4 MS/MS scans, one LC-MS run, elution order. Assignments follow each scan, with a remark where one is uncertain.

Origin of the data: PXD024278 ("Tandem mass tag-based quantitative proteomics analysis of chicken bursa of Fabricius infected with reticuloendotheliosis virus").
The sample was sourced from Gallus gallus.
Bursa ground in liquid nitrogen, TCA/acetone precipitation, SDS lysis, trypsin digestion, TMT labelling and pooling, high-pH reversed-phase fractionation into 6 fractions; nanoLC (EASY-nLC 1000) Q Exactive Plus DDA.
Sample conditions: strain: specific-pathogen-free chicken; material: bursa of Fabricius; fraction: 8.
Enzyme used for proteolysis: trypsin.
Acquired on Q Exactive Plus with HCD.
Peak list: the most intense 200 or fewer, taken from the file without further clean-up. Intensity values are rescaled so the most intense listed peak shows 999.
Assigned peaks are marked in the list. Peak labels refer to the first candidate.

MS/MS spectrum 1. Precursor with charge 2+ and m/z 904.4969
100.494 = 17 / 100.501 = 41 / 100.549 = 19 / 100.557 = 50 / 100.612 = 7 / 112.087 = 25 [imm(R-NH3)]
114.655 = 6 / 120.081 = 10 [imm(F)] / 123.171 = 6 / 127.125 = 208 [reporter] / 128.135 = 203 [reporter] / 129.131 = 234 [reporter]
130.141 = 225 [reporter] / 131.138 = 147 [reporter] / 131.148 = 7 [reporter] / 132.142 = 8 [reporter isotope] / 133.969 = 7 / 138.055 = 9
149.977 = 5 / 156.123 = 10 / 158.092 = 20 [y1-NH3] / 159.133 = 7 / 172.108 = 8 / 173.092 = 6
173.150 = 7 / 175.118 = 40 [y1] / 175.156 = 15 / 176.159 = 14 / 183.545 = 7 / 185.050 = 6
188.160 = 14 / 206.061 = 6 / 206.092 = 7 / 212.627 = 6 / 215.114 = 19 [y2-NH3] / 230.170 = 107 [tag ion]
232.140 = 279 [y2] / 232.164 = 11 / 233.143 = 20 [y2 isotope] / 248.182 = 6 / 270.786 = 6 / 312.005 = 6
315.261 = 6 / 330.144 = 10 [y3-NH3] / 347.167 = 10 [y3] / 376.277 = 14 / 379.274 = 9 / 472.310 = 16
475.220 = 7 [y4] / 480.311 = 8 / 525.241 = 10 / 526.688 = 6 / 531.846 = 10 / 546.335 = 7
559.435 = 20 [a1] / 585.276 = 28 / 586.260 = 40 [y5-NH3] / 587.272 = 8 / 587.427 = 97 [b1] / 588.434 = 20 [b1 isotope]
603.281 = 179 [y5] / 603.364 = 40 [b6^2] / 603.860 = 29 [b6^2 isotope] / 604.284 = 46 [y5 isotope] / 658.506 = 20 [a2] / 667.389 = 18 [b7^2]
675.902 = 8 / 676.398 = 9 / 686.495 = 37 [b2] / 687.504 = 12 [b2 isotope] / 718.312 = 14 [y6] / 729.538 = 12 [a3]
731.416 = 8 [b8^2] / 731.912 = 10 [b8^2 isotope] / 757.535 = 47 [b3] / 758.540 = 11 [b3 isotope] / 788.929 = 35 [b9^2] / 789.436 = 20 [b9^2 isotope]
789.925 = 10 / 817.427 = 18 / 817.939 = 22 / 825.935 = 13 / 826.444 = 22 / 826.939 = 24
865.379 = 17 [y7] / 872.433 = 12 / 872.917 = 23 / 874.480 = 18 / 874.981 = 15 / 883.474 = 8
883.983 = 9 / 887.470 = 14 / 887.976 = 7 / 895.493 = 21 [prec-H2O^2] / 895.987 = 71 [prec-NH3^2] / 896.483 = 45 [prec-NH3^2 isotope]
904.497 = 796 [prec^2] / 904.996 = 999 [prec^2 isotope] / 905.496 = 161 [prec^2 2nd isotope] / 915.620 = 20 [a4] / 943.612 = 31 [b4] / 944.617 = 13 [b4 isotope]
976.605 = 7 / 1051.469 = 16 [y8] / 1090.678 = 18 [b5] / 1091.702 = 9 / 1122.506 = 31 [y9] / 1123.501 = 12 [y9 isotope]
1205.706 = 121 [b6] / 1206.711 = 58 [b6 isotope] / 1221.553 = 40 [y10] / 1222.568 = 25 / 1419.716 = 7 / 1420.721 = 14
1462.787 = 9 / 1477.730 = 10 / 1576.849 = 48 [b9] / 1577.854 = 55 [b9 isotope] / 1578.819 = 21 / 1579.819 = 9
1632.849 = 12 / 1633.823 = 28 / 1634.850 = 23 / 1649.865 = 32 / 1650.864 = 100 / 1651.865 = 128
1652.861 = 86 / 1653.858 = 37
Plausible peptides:
1. [TMT6plex]-K[TMT6plex]VAWFDQQN[Deamidated]GR [confident, 99%]
Modified residues: a TMT 6/10/11-plex tag on the N-terminus, a TMT 6/10/11-plex tag on K1 and deamidation on N9 | Neutral mass: 1806.979 Da

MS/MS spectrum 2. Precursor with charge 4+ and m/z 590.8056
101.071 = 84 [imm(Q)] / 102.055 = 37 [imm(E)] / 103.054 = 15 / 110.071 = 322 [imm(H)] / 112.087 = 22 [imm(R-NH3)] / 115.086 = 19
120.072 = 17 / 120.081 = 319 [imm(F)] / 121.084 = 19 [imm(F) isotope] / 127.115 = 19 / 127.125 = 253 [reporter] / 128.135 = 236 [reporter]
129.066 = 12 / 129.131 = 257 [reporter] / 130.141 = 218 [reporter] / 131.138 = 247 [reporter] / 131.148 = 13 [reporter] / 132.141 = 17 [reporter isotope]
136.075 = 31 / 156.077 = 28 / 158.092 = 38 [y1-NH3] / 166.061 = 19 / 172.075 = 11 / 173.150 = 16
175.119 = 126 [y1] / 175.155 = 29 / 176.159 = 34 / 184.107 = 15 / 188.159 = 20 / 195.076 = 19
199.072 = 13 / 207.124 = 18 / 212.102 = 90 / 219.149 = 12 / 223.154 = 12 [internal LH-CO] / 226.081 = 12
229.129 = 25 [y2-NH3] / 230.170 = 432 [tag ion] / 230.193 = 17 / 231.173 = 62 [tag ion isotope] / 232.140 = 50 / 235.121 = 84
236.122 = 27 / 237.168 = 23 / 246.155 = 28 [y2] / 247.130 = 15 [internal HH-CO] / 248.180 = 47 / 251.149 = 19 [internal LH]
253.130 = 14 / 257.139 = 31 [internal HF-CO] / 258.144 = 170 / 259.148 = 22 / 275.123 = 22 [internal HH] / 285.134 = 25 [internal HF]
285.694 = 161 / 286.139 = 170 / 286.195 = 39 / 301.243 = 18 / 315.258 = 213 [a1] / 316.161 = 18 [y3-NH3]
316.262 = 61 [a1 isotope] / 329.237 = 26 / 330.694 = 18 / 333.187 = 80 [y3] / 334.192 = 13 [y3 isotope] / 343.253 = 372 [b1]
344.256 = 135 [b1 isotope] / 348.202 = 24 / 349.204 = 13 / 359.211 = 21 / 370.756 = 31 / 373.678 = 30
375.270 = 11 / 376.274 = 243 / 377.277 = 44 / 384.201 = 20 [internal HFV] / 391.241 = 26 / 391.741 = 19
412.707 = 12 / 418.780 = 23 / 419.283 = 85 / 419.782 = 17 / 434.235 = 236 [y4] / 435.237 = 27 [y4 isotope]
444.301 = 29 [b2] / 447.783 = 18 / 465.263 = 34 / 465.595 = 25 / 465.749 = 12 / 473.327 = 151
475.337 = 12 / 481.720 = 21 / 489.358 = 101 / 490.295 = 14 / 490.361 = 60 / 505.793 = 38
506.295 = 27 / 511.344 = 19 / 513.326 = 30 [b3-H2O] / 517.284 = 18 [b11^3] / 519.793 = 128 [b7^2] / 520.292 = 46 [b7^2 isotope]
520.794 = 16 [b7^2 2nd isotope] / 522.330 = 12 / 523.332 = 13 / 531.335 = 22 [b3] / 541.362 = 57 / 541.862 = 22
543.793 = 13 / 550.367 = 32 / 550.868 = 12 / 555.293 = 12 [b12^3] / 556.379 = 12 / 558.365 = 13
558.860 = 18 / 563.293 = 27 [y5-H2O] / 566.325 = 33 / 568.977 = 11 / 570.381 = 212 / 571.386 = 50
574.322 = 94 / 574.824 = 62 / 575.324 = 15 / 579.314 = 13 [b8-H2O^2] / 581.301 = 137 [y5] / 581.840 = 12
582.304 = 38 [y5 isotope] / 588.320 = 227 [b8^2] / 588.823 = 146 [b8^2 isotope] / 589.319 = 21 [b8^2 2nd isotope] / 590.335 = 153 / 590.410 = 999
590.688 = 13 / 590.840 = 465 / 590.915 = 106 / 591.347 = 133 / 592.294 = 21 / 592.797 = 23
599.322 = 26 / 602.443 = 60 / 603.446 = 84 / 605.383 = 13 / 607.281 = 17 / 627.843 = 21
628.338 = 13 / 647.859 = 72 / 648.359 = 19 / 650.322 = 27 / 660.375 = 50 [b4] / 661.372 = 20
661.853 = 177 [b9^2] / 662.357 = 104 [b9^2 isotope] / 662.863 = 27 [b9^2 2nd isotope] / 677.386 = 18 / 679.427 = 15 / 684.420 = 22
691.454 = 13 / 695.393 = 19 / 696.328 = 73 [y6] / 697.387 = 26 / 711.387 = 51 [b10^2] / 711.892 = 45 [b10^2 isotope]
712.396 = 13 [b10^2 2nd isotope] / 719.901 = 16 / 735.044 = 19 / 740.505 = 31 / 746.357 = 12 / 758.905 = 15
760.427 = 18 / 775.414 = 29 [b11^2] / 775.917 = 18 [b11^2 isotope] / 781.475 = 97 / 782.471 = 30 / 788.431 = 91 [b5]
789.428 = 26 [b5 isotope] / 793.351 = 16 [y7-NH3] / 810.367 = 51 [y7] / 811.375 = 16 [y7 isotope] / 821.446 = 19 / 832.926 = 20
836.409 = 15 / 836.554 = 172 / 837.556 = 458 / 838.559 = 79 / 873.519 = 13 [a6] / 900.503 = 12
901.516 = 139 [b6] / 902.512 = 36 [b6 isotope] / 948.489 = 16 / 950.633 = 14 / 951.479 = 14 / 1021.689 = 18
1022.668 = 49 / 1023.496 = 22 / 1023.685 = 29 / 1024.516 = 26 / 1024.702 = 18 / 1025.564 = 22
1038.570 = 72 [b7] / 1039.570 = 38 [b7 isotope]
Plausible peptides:
1. [TMT6plex]-ITSEQLHHFVQNN[Deamidated]FTSAR with an M+1 precursor [fairly confident, 85%]
2. something unlisted [doubtful, 15%]
Modified residues: a TMT 6/10/11-plex tag on the N-terminus and deamidation on N13 | Neutral mass: 2359.193 Da (M+1 peak)

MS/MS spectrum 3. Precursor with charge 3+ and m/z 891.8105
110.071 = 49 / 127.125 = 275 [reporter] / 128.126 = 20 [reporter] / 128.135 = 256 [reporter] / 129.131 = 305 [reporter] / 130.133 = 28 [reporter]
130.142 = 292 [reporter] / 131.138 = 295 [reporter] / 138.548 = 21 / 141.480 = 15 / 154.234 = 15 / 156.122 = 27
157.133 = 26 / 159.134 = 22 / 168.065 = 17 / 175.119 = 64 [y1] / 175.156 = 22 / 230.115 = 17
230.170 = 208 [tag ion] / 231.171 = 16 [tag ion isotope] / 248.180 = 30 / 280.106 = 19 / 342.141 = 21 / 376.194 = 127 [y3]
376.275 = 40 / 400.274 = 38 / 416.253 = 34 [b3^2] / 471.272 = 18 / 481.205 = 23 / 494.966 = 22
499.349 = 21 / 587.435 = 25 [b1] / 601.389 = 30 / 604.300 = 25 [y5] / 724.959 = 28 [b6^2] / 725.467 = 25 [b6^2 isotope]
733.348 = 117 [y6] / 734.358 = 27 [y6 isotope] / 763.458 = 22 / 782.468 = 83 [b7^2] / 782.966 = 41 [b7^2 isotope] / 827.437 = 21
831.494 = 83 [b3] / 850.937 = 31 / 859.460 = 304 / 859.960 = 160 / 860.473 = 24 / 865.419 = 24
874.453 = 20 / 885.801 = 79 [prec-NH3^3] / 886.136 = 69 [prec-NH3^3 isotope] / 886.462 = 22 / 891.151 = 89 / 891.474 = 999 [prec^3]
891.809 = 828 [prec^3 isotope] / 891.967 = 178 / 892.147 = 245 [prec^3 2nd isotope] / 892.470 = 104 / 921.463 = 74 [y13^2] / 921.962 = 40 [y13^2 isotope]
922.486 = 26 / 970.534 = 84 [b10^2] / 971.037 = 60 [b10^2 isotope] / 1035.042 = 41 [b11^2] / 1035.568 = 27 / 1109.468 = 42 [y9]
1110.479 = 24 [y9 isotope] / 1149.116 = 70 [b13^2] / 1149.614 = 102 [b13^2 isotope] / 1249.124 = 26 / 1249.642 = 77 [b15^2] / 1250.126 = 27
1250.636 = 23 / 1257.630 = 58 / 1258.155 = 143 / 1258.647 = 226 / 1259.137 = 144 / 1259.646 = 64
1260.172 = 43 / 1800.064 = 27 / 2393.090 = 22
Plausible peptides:
1. [TMT6plex]-K[TMT6plex]EDIFK[TMT6plex]DNFDELDNSR with an M+1 precursor [confident, 99%]
Modified residues: a TMT 6/10/11-plex tag on the N-terminus, a TMT 6/10/11-plex tag on K1 and a TMT 6/10/11-plex tag on K6 | Neutral mass: 2672.410 Da (M+1 peak)

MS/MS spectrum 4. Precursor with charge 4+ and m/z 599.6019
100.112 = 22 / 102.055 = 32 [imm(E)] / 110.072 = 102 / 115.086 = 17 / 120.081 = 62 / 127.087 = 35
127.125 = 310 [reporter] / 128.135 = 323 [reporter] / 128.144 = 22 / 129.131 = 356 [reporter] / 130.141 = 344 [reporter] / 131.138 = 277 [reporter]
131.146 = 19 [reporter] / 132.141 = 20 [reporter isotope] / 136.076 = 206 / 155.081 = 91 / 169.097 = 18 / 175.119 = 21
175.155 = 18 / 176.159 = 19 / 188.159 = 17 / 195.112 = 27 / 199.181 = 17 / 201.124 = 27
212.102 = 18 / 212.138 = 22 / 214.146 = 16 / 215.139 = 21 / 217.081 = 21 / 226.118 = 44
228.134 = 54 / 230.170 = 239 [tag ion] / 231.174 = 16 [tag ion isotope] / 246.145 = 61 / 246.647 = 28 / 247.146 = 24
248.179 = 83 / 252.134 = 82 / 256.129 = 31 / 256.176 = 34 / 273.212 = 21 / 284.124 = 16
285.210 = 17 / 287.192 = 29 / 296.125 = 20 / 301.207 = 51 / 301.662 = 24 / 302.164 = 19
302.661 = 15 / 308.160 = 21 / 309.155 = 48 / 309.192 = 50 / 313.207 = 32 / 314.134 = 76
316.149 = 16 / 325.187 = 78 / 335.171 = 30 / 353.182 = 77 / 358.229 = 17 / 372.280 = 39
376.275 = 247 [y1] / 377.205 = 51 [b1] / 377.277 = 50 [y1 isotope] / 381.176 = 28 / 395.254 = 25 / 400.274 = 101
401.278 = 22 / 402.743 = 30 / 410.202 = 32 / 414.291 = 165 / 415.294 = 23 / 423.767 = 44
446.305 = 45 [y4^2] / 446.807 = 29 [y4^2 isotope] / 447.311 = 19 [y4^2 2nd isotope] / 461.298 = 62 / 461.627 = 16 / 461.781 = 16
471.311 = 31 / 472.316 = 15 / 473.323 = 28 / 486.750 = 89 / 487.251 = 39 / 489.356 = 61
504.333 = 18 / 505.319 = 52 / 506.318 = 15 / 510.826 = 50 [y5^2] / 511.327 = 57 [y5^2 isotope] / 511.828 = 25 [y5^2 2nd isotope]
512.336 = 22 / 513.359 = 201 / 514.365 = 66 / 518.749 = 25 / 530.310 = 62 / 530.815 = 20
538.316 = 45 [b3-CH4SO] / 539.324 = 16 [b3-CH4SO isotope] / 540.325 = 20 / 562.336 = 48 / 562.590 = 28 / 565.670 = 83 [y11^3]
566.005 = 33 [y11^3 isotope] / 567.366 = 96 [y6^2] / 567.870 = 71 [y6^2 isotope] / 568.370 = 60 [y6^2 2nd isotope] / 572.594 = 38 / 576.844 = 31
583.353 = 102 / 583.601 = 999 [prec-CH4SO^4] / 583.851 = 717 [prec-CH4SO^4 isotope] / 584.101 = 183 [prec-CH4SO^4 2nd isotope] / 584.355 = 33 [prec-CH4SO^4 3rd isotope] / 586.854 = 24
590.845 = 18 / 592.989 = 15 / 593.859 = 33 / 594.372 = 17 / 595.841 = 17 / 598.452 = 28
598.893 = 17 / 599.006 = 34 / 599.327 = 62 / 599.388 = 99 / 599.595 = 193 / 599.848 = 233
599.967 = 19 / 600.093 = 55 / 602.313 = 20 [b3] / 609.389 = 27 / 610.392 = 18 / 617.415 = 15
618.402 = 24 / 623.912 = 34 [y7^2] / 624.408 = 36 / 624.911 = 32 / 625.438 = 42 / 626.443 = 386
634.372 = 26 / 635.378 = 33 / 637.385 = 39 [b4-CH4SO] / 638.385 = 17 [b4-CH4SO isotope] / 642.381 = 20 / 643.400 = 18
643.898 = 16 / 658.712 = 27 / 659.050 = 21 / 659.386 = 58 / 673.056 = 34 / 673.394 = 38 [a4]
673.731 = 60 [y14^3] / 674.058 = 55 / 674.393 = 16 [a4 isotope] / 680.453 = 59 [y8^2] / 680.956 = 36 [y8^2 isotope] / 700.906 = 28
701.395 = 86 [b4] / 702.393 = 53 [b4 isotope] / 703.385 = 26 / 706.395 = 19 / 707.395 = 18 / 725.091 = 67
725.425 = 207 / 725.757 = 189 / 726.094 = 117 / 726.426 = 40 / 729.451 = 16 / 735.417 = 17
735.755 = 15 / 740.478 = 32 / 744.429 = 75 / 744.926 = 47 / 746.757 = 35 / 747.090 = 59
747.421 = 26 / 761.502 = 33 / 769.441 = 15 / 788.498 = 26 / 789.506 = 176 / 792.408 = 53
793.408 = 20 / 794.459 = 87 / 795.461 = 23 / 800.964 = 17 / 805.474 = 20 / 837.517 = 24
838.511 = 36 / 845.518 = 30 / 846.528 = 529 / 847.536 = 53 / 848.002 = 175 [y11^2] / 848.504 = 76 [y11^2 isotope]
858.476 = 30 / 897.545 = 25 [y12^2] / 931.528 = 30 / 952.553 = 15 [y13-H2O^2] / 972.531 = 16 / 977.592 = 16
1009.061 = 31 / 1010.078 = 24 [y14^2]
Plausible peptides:
1. [TMT6plex]-M[Oxidation]PQVPTDLLLETGK[TMT6plex]K[TMT6plex] with a sodium ion in place of a proton (+21.982 Da) (unlocalised) [tentative, 40%]
2. something unlisted [tentative, 60%]
Neutral mass: 2394.378 Da